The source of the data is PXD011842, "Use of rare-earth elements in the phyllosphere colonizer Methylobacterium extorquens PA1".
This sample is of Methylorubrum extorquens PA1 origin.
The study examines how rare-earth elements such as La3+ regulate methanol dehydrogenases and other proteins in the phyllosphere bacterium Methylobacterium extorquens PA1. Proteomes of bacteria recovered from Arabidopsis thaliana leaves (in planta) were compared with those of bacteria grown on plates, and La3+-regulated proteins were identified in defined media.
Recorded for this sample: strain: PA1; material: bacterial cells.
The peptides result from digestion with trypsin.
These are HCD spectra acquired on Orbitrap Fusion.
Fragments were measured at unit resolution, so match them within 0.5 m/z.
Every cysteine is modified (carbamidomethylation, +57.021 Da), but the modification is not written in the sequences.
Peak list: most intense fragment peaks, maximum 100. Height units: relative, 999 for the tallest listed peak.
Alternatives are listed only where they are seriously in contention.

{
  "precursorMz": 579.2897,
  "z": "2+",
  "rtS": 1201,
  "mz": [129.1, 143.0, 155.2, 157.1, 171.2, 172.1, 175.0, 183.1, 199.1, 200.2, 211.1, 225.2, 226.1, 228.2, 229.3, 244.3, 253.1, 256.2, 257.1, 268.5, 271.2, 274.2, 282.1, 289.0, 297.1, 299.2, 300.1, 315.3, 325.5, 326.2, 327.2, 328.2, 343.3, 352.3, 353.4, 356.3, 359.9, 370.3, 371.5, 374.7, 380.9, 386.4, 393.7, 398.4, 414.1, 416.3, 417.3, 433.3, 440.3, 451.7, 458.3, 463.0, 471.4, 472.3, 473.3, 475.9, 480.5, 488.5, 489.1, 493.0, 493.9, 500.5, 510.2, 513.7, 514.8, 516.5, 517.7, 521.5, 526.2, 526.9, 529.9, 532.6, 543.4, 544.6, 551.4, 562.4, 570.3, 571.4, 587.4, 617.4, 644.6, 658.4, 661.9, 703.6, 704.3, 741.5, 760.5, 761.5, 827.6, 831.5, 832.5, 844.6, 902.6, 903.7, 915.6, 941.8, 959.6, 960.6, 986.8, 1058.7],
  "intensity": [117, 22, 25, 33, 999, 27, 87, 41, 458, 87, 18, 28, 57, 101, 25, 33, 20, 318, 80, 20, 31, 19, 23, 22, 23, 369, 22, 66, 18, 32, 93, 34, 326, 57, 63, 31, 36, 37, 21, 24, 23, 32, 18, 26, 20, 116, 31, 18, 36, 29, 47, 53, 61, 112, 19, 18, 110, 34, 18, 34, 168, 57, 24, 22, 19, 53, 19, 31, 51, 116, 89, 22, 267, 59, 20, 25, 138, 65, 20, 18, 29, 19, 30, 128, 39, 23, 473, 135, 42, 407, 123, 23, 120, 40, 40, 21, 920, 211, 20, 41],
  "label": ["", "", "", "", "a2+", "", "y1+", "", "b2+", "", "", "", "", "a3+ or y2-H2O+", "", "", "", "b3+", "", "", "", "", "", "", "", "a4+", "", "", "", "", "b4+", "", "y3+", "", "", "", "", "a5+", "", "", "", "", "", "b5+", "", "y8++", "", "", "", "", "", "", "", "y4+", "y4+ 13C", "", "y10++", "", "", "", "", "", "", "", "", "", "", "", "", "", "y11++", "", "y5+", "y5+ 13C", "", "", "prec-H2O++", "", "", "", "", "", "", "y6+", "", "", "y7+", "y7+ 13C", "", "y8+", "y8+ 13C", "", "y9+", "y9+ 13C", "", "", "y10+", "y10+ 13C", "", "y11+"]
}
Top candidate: VVGAAGCAEPAR
Estimated confidence: very strong
Mass error: -0.9 ppm
Matched intensity: 71%
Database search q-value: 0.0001
Precursor neutral mass: 1156.565 Da
Order taken from the database: P10-A11